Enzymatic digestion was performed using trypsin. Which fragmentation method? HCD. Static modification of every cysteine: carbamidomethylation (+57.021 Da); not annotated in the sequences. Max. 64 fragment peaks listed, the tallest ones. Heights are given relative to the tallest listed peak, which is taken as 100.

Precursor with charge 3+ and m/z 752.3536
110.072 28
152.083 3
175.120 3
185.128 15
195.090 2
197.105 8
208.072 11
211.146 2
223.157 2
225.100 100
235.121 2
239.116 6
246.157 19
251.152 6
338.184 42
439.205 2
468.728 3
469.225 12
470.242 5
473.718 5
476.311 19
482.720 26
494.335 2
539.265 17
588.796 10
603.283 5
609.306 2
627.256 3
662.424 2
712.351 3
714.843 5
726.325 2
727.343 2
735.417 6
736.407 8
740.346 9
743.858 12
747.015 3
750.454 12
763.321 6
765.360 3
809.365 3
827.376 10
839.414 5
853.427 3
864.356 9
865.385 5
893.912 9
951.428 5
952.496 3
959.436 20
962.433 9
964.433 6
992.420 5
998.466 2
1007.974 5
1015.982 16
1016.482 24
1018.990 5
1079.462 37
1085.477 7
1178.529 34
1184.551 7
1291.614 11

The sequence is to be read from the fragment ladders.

The precursor's neutral mass is 2254.039 Da, given m/z 752.3536 and charge 3+.

y ladder, starting at 19.018 for water plus a proton, read from the C-terminus:
y1 175.120: +156.102 = R
y2 246.157: +71.037 = A
y(n) 603.283: +357.126 = a gap, not read here
y(n) 763.321: +160.038 = C(+57.02)
y(n) 864.356: +101.035 = T
y(n) 992.420: +128.064 = Q
y(n) 1079.462: +87.042 = S
y(n) 1178.529: +99.067 = V
y(n) 1291.614: +113.085 = L/I
End of the y ladder to MH+: 963.43 = a gap, not read here

b ladder, starting at 1.007 for a proton, read from the N-terminus:
b2 225.100: +224.093 = a gap consistent with H + S
b3 338.184: +113.084 = L/I
b4 469.225: +131.041 = M
b(n) 726.325: +257.100 = a gap consistent with A + W, or C(+57.02) + P, or E + Q
b(n) 827.376: +101.051 = T
b(n) 964.433: +137.057 = H

Reading, N- to C-terminus: [224.093]LM[257.100]THLVSQTC[357.126]AR (unresolved stretches are given as masses). Read L as L or I.

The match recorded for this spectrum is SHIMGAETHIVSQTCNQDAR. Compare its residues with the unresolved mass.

The gap of 224.093 is SH, calculated 224.091.
The gap of 257.100 is GAE, calculated 257.101.
The gap of 357.126 is NQD, calculated 357.128.
The peptide's calculated mass is 2254.022 Da.

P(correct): 0.99
Peak assignments:
| m/z | ion |
|---|---|
| 175.120 | y1 |
| 246.157 | y2 |
| 603.283 | y5 |
| 763.321 | y6 |
| 864.356 | y7 |
| 992.420 | y8 |
| 1079.462 | y9 |
| 1178.529 | y10 |
| 1291.614 | y11 |
| 714.843 | y12++ |
| 765.360 | y13++ |
| 893.912 | y16++ |
| 959.436 | y17++ |
| 1015.982 | y18++ |
| 225.100 | b2 |
| 338.184 | b3 |
| 469.225 | b4 |
| 726.325 | b7 |
| 827.376 | b8 |
| 964.433 | b9 |
| 482.720 | b9++ |
| 539.265 | b10++ |
| 588.796 | b11++ |
| 809.365 | b8-H2O |
| 473.718 | b9-H2O++ |
| 197.105 | a2 |
| 223.157 | internal HI-CO |
| 239.116 | internal TH |
| 251.152 | internal HI |
| 110.072 | imm. H |
| 1016.482 | y18++ 13C |